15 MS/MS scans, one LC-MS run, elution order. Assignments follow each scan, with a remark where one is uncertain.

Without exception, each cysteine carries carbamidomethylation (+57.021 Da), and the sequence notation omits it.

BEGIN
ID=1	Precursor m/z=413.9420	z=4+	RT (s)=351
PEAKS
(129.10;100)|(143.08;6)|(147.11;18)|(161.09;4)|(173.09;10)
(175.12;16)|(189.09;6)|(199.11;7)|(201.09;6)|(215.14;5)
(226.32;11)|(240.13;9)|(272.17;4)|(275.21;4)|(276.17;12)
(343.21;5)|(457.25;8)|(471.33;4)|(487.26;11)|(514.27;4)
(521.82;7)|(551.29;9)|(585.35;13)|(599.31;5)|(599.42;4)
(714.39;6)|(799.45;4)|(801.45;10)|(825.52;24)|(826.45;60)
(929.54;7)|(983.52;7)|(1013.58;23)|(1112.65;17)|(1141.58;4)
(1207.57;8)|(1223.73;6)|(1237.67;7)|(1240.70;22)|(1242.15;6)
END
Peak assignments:
175.12	y1 +R
1207.57	y11
143.08	b2 +AA
Likeliest peptide: AASSESSGDREKDSAR (0.60)

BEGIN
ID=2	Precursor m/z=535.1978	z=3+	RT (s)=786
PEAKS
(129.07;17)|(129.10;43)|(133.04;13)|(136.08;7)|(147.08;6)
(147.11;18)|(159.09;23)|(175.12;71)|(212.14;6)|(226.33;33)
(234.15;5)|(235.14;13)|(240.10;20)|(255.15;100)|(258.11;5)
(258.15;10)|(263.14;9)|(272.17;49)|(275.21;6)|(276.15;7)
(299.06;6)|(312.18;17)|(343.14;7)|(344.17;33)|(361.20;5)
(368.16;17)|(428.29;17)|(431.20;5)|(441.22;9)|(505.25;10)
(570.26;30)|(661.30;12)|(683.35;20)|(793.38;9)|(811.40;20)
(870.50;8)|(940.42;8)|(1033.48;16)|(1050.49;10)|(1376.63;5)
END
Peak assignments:
147.11	y1 +K
276.15	y2 +E
661.30	y6
129.10	y1-H2O
258.15	y2-H2O
133.04	imm C(cam)
Likeliest peptide: KSCCSCCPAGCEK (0.90)

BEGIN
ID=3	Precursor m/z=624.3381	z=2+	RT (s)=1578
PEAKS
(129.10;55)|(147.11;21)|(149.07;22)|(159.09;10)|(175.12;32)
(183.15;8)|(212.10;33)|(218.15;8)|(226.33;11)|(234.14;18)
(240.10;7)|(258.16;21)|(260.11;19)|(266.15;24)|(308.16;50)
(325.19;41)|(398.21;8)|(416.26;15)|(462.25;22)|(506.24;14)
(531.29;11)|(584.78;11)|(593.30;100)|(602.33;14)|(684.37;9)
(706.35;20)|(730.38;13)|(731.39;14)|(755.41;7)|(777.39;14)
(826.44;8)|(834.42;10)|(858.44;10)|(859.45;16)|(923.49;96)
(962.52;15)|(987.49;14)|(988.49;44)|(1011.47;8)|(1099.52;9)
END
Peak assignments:
147.11	y1 +K
234.14	y2 +S
834.42	y7
962.52	y8 +K
129.10	y1-H2O
258.16	a2
159.09	imm W
Likeliest peptide: WVKQETEISK (0.90)
Another precursor seems to contribute: MQEQQADLQR, charge 2, m/z 623.80; its peaks: y1 175.12, b2 260.11, y3 416.26, y4 531.29, y5 602.33, y6 730.38, y7 858.44, y8 987.49

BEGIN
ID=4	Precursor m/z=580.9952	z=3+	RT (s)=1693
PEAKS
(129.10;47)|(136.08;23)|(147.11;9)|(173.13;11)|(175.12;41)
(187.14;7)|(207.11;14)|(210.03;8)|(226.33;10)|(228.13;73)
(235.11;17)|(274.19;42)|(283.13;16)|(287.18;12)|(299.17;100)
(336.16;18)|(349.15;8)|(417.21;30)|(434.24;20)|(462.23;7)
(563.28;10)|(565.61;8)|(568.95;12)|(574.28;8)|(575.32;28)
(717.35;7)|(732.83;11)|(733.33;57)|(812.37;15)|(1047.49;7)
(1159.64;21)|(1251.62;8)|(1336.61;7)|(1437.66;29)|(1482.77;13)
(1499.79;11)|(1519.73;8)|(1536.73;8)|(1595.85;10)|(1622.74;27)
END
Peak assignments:
175.12	y1 +R
287.18	y4^2 +LRE
1499.79	y12
1482.77	y12-NH3
1595.85	y13-NH3
575.32	p-NH3^3
Likeliest peptide: KLSQRPTVEELRER (0.60)

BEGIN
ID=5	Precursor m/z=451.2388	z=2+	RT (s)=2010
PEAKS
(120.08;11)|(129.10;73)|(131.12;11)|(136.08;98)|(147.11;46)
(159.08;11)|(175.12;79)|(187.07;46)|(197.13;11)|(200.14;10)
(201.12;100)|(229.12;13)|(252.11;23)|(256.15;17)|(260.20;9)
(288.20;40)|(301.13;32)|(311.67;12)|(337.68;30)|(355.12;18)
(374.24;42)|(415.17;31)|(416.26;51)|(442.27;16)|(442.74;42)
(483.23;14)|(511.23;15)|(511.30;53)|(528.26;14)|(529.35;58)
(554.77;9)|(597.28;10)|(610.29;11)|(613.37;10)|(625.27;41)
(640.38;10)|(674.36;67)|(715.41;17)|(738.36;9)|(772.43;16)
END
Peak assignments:
175.12	y1 +R
288.20	y2 +L
416.26	y3 +Q
529.35	y4 +L
715.41	y6 +GE
772.43	y7 +G
187.07	b2 +EG
640.38	y5-H2O
355.12	b4-H2O
159.08	a2
Likeliest peptide: EGGELQLR (0.99)

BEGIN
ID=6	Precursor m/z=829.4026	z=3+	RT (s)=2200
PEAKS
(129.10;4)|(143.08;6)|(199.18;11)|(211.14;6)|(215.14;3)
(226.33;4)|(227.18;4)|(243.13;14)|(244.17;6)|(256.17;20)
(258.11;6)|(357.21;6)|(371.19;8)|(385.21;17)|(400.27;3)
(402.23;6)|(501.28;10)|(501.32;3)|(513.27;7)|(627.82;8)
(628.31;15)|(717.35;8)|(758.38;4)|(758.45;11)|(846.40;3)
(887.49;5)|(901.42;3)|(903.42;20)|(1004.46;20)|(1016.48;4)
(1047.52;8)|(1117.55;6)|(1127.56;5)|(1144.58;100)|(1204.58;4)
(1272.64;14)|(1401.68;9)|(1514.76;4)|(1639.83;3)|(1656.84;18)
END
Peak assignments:
501.28	y4
717.35	y6 +SE
846.40	y7 +E
903.42	y8 +G
1004.46	y9 +T
1117.55	y10 +L
1204.58	y11 +S
227.18	b2 +II
199.18	a2
Likeliest peptide: IISAHGCKVDNSSLTGESEPQTR (0.90)
Another precursor seems to contribute: AALEQPCEGSLTRPK, charge 2, m/z 828.92; its peaks: b2 143.08, y2 244.17, b3 256.17, b4 385.21, y3 400.27, y4 501.32, b5 513.27, y7 758.45, y8 887.49, y9 1047.52, y10 1144.58, y11 1272.64, y12 1401.68, y13 1514.76

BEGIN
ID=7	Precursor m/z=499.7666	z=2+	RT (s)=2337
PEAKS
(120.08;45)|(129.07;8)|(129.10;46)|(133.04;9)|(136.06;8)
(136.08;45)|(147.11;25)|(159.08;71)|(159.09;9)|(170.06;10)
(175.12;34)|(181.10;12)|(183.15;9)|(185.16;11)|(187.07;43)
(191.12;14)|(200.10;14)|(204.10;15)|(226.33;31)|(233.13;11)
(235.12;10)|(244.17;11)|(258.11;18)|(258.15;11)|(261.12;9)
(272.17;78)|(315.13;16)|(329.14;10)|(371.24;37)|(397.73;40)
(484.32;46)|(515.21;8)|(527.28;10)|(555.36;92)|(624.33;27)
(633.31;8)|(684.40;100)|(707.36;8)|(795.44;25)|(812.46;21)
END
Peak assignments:
175.12	y1 +R
272.17	y2 +P
371.24	y3 +V
484.32	y4 +L
555.36	y5 +A
684.40	y6 +E
812.46	y7 +Q
187.07	b2 +DA
315.13	b3 +Q
515.21	b5 +EA
795.44	y7-NH3
397.73	y7-H2O^2
159.08	a2
200.10	int(AQ)
258.11	int(QE)
329.14	int(AQE)
Likeliest peptide: DAQEALVPR (0.99)

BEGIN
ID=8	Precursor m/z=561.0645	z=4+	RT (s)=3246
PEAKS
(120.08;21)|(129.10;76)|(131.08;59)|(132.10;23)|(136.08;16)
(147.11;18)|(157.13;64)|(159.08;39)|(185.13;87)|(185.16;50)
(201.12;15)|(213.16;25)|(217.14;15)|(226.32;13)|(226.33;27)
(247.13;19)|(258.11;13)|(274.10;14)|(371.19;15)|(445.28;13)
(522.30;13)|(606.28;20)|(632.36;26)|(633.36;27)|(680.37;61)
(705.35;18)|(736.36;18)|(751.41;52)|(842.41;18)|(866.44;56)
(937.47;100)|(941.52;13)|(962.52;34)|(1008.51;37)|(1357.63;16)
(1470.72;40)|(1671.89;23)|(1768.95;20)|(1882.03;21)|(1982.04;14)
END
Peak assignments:
132.10	y1 +L
247.13	y2 +D
1671.89	b17
1768.95	b18 +P
1882.03	b19 +L
941.52	b19^2
Likeliest peptide: KGPASPTRPAAPRPSEAPLLDL (0.60)

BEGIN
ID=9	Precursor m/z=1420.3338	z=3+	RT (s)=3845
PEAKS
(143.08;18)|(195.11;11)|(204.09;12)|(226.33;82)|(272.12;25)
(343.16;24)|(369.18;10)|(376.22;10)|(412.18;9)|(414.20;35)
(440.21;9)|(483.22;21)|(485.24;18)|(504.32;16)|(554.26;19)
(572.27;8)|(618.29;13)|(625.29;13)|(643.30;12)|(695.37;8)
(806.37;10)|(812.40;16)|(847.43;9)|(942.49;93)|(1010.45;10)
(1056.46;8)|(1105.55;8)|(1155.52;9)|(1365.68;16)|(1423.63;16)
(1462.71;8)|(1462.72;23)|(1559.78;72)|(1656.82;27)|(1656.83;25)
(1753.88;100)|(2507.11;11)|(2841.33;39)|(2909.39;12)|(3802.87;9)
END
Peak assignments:
376.22	y3 +KTQ
504.32	y4 +K
942.49	y8
1105.55	y9 +Y
1365.68	y11 +PY
1462.72	y12 +P
1559.78	y13 +P
1656.83	y14 +P
1753.88	y15 +P
143.08	b2 +AA
272.12	b3 +E
343.16	b4 +A
414.20	b5 +A
485.24	b6 +A
572.27	b7 +S
643.30	b8 +A
806.37	b9 +Y
554.26	b7-H2O
625.29	b8-H2O
195.11	int(PP)
618.29	int(PPPYY)
695.37	int(PPEDKK)
Likeliest peptide: AAEAAASAYYNPGNPHNVYMPTSQPPPPPYYPPEDKKTQ (0.90)

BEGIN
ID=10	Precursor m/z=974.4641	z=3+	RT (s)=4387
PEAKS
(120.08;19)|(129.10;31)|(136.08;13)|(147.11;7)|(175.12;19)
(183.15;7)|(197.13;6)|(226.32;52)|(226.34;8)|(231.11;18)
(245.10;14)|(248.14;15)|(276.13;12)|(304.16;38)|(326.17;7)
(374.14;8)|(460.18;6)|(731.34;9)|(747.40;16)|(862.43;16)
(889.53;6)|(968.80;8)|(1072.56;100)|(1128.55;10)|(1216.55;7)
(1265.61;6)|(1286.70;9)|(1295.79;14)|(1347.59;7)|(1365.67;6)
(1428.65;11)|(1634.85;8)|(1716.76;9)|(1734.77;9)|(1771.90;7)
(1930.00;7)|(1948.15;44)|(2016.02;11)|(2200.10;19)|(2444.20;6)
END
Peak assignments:
175.12	y1 +R
304.16	y2 +E
747.40	y6
862.43	y7 +D
1072.56	y9 +PL
1286.70	y11 +TL
1634.85	y15
1771.90	y16 +H
2016.02	y18 +PF
2200.10	y20 +PS
2444.20	y22 +PM(+15.99)
276.13	b2 +QF
374.14	b3-NH3
460.18	b4-H2O
248.14	a2
968.80	p-NH3^3
245.10	int(PM(+15.99))
326.17	int(PLD)
120.08	imm F
Likeliest peptide: QFDSPM(+15.99)PSPFHGGSFTLPLDTVKDER (0.90)

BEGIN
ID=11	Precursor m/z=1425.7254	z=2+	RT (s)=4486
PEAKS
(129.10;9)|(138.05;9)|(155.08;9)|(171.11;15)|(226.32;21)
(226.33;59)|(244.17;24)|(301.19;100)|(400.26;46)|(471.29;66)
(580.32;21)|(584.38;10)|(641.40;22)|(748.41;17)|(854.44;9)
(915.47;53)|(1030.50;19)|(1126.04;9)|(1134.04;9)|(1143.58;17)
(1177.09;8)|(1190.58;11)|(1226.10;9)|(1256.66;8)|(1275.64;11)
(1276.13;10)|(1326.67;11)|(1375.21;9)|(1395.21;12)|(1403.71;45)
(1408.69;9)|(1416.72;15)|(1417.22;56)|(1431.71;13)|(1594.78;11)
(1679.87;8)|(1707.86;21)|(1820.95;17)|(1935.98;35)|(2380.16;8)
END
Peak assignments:
244.17	y2 +PK
301.19	y3 +G
400.26	y4 +V
471.29	y5 +A
584.38	y6 +I
641.40	y7 +G
915.47	y9 +CN
1030.50	y10 +D
1143.58	y11 +L
1256.66	y12 +I
1326.67	y24^2
1375.21	y25^2 +P
580.32	b5
748.41	b7 +PA
1190.58	b11
1431.71	b13 +LQ
1594.78	b14 +Y
1707.86	b15 +I
854.44	b15^2
1820.95	b16 +L
1935.98	b17 +D
1134.04	b20^2 +CNG
2380.16	b21 +I
1226.10	b22^2 +A
1275.64	b23^2 +V
129.10	y1-H2O
171.11	a2
1403.71	a13
1679.87	a15
1416.72	p-H2O^2
1417.22	p-NH3^2
155.08	int(GP)
Likeliest peptide: TPPQRPAPQGCLQYILDCNGIAVGPK (0.99)

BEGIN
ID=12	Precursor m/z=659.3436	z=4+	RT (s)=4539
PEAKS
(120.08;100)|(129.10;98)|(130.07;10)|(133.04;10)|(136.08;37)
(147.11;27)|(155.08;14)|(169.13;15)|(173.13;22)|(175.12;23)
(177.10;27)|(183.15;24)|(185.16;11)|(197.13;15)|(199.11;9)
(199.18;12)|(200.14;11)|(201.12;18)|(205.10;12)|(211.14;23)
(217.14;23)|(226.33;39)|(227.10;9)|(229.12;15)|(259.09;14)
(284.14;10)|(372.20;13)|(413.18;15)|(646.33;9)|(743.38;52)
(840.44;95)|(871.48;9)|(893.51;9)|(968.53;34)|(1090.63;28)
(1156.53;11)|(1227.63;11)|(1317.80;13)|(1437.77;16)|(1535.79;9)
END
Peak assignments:
147.11	y1 +K
646.33	y5
743.38	y6 +P
372.20	y6^2
840.44	y7 +P
1227.63	b9
1437.77	b11 +PL
129.10	y1-H2O
413.18	int(PWE)
Likeliest peptide: KMLQWKPWEPLVEEPPANQWK (0.90)

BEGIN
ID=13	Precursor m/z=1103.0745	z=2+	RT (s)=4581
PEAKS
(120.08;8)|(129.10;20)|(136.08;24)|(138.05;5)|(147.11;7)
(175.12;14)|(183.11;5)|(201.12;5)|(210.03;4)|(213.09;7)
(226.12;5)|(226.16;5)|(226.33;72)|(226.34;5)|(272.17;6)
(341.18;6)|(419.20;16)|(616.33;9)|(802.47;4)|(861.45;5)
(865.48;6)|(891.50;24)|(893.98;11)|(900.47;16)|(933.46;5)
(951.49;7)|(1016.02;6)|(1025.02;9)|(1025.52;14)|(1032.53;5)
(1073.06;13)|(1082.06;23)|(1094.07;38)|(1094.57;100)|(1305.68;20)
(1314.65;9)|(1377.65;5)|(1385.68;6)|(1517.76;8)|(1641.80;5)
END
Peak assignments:
175.12	y1 +R
891.50	y7
1305.68	y11
1517.76	y13 +PD
893.98	y15^2 +LR
951.49	y16^2 +D
419.20	b3 +FRD
900.47	b7
1314.65	b11
1016.02	b17^2
1094.07	p-H2O^2
1094.57	p-NH3^2
183.11	int(VT-H2O)
201.12	int(VT)
213.09	int(PD)
120.08	imm F
Likeliest peptide: FRDLRPDEVADLFQVTQR (0.90)

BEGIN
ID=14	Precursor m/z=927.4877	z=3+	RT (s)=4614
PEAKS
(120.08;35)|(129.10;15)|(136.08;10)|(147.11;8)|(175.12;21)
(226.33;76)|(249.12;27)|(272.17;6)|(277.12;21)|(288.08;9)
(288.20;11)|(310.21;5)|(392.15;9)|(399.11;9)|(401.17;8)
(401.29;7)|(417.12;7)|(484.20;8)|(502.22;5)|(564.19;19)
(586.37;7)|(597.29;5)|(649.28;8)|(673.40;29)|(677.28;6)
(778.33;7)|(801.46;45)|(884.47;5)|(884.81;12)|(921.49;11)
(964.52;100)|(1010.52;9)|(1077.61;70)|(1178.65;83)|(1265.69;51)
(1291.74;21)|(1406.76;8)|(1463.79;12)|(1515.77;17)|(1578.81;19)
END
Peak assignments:
175.12	y1 +R
1010.52	y8
1265.69	y10 +VR
884.47	y22^3
1515.77	b13
921.49	p-H2O^3
136.08	imm Y
884.81	y22^3 13C
Likeliest peptide: ERVLTQLLGMVCDVRPQVHPNYR (0.60)
Another precursor seems to contribute: FEDGDLTLYQSNAILR, charge 2, m/z 927.97; its peaks: b2 277.12, y2 288.20, b3 392.15, y3 401.29, b5 564.19, y5 586.37, y6 673.40, b6 677.28, b7 778.33, y7 801.46, y8 964.52, y9 1077.61, y10 1178.65, y11 1291.74, y12 1406.76, y13 1463.79, y14 1578.81

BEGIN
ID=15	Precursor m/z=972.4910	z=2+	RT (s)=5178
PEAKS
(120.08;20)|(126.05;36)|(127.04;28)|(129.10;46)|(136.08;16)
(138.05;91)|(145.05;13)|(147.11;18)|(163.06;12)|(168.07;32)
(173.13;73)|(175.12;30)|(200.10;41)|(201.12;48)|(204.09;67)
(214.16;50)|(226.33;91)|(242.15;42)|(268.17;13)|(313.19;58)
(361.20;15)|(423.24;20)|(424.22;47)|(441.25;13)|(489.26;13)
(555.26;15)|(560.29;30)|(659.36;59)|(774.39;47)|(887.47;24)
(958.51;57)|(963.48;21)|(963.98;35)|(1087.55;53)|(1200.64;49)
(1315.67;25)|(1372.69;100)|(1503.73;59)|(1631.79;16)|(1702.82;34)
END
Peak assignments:
175.12	y1 +R
361.20	y2 +W
489.26	y3 +Q
560.29	y4 +A
659.36	y5 +V
774.39	y6 +D
887.47	y7 +I
958.51	y8 +A
1087.55	y9 +E
1200.64	y10 +L
1315.67	y11 +D
1372.69	y12 +G
1503.73	y13 +M
1631.79	y14 +Q
1702.82	y15 +A
242.15	b2 +QL
313.19	b3 +A
441.25	b4 +Q
423.24	b4-H2O
424.22	b4-NH3
555.26	b5-NH3
214.16	a2
963.48	p-H2O^2
963.98	p-NH3^2
200.10	int(AQ)
Likeliest peptide: QLAQMGDLEAIDVAQWR (0.90)

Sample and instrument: The sample is from Rattus norvegicus. Conditions of this sample: strain: Brown Norway; material: visual cortex; treatment: orchiectomy. Proteolysis was carried out with trypsin. Instrument: Orbitrap Exploris 480.